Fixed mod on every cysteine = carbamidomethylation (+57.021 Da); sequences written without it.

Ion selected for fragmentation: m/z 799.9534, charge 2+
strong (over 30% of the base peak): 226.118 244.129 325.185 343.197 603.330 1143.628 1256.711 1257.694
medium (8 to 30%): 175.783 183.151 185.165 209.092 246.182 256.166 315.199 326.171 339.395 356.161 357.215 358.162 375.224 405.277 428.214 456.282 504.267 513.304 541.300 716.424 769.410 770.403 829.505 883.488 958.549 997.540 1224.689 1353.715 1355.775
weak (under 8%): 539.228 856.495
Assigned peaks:
mz,ion
246.182,y2
375.224,y3
504.267,y4
603.330,y5
716.424,y6
829.505,y7
958.549,y8
1143.628,y10
1256.711,y11
1355.775,y12
244.129,b2
343.197,b3
456.282,b4
513.304,b5
770.403,b7
883.488,b8
1224.689,b11
1353.715,b12
357.215,y3-H2O
226.118,b2-H2O
325.185,b3-H2O
326.171,b3-NH3
315.199,a3
358.162,int(VEE)
428.214,int(IGQE)
Best hit: DKVIGQEIIVEEVK (high, 99%)
Chemical formula: C71H123N17O24; Theoretical neutral mass: 1597.8927 Da; Matched intensity: 81%; Cleavages seen: 11 of 13; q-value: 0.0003; Observed mass: 1597.892 Da; Order not fixed by the main ion series: D1-K2, V13-K14

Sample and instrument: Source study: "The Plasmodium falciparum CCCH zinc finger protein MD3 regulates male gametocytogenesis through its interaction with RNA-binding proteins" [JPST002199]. Digestion protease: trypsin. The experiment used HCD for fragmentation.